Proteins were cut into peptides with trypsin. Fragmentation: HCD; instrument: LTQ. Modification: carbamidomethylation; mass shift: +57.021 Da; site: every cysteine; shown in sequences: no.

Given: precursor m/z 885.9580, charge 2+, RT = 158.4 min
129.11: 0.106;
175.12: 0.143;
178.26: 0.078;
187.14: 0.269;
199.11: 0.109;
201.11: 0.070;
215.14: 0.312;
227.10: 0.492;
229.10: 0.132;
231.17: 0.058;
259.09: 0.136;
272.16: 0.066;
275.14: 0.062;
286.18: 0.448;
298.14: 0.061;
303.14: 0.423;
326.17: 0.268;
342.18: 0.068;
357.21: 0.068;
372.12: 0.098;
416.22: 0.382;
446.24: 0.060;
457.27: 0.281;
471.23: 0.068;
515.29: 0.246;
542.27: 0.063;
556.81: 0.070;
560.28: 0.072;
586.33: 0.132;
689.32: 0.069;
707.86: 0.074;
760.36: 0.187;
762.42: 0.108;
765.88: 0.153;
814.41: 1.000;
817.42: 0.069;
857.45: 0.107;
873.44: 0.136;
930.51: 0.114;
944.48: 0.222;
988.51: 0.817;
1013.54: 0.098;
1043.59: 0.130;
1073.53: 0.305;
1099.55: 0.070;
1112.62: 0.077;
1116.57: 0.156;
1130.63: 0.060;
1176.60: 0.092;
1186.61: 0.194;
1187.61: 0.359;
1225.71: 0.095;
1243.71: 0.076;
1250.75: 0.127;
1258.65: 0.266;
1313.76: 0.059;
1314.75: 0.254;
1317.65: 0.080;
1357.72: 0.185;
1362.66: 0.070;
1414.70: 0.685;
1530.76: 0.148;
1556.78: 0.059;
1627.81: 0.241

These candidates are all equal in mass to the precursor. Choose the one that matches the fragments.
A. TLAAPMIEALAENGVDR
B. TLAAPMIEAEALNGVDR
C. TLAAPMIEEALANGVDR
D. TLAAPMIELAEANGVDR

Answer: A
b and y ions matched to peaks: 16 for A, 14 for B, 13 for C and 14 for D.

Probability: 0.99
Assigned peaks:
175.12  y1
187.14  a2
215.14  b2
286.18  b3
342.18  PMI internal
357.21  b4
446.24  y4
471.23  PMIE internal
542.27  y5-H2O
560.28  y5
689.32  y6
707.86  y13²⁺
760.36  y7
873.44  y8
944.48  y9
1073.53  y10
1186.61  y11
1317.65  y12
1414.70  y13
1556.78  y15